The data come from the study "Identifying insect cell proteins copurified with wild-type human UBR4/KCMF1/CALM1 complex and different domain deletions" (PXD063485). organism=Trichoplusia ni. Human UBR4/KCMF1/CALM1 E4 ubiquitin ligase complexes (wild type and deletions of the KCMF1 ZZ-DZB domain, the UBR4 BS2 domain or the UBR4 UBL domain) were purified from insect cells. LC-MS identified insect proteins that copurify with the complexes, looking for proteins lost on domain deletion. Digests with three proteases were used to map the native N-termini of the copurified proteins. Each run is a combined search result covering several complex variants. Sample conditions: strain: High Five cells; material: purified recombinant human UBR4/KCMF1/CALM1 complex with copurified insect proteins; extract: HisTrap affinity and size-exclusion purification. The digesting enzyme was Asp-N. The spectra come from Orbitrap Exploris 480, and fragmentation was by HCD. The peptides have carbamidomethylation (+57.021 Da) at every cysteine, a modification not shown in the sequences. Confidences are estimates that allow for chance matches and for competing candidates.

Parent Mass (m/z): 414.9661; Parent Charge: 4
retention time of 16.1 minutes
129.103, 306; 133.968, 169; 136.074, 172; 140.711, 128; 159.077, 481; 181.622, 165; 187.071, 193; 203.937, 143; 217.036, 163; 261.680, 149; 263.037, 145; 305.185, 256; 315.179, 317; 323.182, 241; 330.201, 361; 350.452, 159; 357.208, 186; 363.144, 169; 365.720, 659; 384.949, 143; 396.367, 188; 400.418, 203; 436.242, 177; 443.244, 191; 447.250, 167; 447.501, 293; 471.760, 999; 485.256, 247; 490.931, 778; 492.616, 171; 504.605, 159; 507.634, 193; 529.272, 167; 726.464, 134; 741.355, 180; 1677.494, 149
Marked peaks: a2 at 159.077, b2 at 187.071, y5 2+ at 330.201, y6-NH3 2+ at 357.208, y6 2+ at 365.720, y8 2+ at 471.760, y13 3+ at 490.931
Putative IDs:
* DAARATEPDAKERRA | 0.90
Calculated monoisotopic mass: 1655.8339 Da
Matched intensity: 40%
Protein: Cullin-2 (LOC113502276, A0A7E5WGP3)
Residues: 303-317
Organism: Trichoplusia ni